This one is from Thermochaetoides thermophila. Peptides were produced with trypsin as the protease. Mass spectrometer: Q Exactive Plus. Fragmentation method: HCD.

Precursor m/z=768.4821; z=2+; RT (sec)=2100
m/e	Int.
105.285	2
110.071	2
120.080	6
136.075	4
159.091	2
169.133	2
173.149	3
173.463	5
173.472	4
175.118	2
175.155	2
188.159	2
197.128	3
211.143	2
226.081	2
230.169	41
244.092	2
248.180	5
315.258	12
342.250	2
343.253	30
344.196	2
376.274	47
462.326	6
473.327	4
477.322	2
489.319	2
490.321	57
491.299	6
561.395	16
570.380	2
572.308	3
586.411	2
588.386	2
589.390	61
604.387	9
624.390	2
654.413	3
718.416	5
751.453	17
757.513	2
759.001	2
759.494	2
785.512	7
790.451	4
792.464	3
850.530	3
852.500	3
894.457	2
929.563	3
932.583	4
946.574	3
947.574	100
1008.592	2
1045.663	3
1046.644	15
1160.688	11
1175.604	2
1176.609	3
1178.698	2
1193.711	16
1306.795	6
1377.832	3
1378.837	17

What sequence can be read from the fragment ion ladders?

A neutral mass of 1534.950 Da follows from the precursor at m/z 768.4821 with charge 2+.

y ladder, starting at 19.018 for water plus a proton, read from the C-terminus:
y1 376.274: +357.256 = K(+229.16)
y2 491.299: +115.025 = D
y3 604.387: +113.088 = L/I
y4 751.453: +147.066 = F
y6 947.574: +196.121 = possibly P + V
y7 1046.644: +99.070 = V
y8 1193.711: +147.067 = F
Whole peptide (MH+) minus the last y ion: 342.25 = L/I with the terminal +229.16

With a proton (1.007) as the starting point, the b ladder from the N-terminus reads:
b1 343.253: +342.246 = L/I with the terminal +229.16
b2 490.321: +147.068 = F
b3 589.390: +99.069 = V
b5 785.512: +196.122 = possibly P + V
b6 932.583: +147.071 = F
b7 1045.663: +113.080 = L/I
b8 1160.688: +115.025 = D
Final b -> MH+ less water: 357.26 = K(+229.16)

Putting the steps together: [TMT6plex]-LFV<gap 196.122>FLDK[TMT6plex]. This is not a full sequence. Each L may be isoleucine.

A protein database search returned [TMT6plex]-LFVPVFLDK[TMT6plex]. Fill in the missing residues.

196.122 Da is PV, whose residues add up to 196.121.
Calculated mass 1534.953 Da; observed 1534.950 Da.

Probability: 99%
Fragment assignments:
376.27: y_1+
491.30: y_2+
604.39: y_3+
751.45: y_4+
947.57: y_6+
1046.64: y_7+
1193.71: y_8+
343.25: b_1+
490.32: b_2+
589.39: b_3+
785.51: b_5+
932.58: b_6+
1045.66: b_7+
1160.69: b_8+
929.56: y_6-H2O+
315.26: a_1+
462.33: a_2+
561.40: a_3+
757.51: a_5+
169.13: internal-VP-CO
197.13: internal-VP
344.20: internal-FVP
572.31: internal-PVFLD
120.08: immonium F
230.17: cleaved tag